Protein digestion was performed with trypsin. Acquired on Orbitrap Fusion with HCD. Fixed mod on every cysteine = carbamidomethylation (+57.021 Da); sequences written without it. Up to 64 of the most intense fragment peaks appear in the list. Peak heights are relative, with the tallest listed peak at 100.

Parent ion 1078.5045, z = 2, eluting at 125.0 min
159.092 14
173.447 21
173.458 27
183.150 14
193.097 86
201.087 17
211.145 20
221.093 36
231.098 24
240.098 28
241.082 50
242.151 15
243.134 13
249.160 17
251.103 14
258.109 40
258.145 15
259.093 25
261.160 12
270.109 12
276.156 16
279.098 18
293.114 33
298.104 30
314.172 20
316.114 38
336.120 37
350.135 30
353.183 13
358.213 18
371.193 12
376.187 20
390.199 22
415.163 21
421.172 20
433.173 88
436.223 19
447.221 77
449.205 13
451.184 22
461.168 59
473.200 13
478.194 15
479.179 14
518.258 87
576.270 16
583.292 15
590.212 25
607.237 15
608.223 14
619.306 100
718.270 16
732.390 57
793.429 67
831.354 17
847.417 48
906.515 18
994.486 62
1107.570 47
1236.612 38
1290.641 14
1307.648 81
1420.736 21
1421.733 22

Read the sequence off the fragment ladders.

Precursor (2+) at m/z 1078.5045: neutral mass 2154.994 Da.

y series, C-terminal end first, starting from the mass of water plus a proton (19.018):
y2 276.156: +257.138 = a mass that would fit E + K, or R + T
y3 390.199: +114.043 = N
y4 447.221: +57.022 = G
y5 518.258: +71.037 = A
y6 619.306: +101.048 = T
y7 732.390: +113.084 = L/I
y8 847.417: +115.027 = D
y9 994.486: +147.069 = F
y10 1107.570: +113.084 = L/I
y11 1236.612: +129.042 = E
y12 1307.648: +71.036 = A
y13 1420.736: +113.088 = L/I
Last y ion to whole peptide (MH+): 735.27 = a stretch that the mass alone does not identify

The b series is read from the N-terminus and starts from a proton (1.007):
b2 259.093: +258.086 = a gap consistent with E + E
b3 316.114: +57.021 = G
b4 479.179: +163.065 = Y
b5 608.223: +129.044 = E

Joining the ladders at b 608.223 and y 1420.736: 128.05 = Q

Together the steps give [258.086]GYEQLAELFDLTAGN[257.138], with each open stretch written as its mass. Each L may be isoleucine.

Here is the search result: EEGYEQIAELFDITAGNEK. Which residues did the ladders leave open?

258.086 = EE (calculated 258.085)
257.138 = EK (calculated 257.138)
Peptide mass: 2154.996 Da (calculated).

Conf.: confident, 99%
Interpreted peaks: 276.156 (y2 +EK) | 390.199 (y3 +N) | 447.221 (y4 +G) | 518.258 (y5 +A) | 619.306 (y6 +T) | 732.390 (y7 +I) | 847.417 (y8 +D) | 994.486 (y9 +F) | 1107.570 (y10 +L) | 1236.612 (y11 +E) | 1307.648 (y12 +A) | 1420.736 (y13 +I) | 259.093 (b2 +EE) | 316.114 (b3 +G) | 479.179 (b4 +Y) | 608.223 (b5 +E) | 258.145 (y2-H2O) | 241.082 (b2-H2O) | 298.104 (b3-H2O) | 461.168 (b4-H2O) | 590.212 (b5-H2O) | 718.270 (b6-H2O) | 831.354 (b7-H2O) | 231.098 (a2) | 451.184 (a4) | 193.097 (int(GY-CO)) | 201.087 (int(AE)) | 221.093 (int(GY)) | 240.098 (int(EQ-H2O)) | 242.151 (int(QI)) | 243.134 (int(EL)) | 258.109 (int(EQ)) | 261.160 (int(LF)) | 293.114 (int(YE)) | 314.172 (int(IAE)) | 350.135 (int(EGY)) | 353.183 (int(EQI-H2O)) | 371.193 (int(EQI)) | 376.187 (int(LFD)) | 421.172 (int(YEQ)) | 478.194 (int(GYEQ)) | 1421.733 (y13 13C)